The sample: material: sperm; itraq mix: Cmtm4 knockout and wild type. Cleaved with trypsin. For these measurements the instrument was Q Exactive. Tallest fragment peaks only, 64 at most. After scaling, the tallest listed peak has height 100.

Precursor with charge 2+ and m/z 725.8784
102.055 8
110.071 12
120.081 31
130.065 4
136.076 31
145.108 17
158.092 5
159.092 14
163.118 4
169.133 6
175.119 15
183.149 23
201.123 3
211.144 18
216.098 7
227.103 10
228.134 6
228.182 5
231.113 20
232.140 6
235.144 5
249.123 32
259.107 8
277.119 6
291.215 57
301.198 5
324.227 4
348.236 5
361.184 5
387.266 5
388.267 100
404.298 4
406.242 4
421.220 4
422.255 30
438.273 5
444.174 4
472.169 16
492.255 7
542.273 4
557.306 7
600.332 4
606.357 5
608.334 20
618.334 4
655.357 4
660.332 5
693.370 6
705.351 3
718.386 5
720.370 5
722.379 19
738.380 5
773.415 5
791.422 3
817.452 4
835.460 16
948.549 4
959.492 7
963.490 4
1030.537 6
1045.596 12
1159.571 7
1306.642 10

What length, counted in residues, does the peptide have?
A total of 11 residues.

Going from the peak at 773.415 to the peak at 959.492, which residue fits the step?
Here the gap is 186.077, a match for tryptophan (W) with its residue mass of 186.079.

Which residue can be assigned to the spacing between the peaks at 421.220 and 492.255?
With a residue mass of 71.037, alanine (A) matches the gap of 71.035.

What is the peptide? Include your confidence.
1. [iTRAQ4plex]-FEAWLAEVEGR | 99%

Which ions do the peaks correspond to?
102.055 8 immonium E
110.071 12 none
120.081 31 immonium F
130.065 4 none
136.076 31 none
145.108 17 cleaved tag
158.092 5 y1-NH3
159.092 14 immonium W
163.118 4 none
169.133 6 none
175.119 15 y1
183.149 23 none
201.123 3 none
211.144 18 none
216.098 7 none
227.103 10 none
228.134 6 none
228.182 5 none
231.113 20 none
232.140 6 y2
235.144 5 none
249.123 32 none
259.107 8 none
277.119 6 none
291.215 57 none
301.198 5 none
324.227 4 none
348.236 5 none
361.184 5 y3
387.266 5 none
388.267 100 none
404.298 4 none
406.242 4 none
421.220 4 b2
422.255 30 none
438.273 5 none
444.174 4 none
472.169 16 none
492.255 7 b3
542.273 4 none
557.306 7 none
600.332 4 none
606.357 5 none
608.334 20 none
618.334 4 none
655.357 4 none
660.332 5 y6
693.370 6 none
705.351 3 none
718.386 5 none
720.370 5 none
722.379 19 none
738.380 5 none
773.415 5 y7
791.422 3 b5
817.452 4 none
835.460 16 none
948.549 4 none
959.492 7 y8
963.490 4 none
1030.537 6 y9
1045.596 12 none
1159.571 7 y10
1306.642 10 none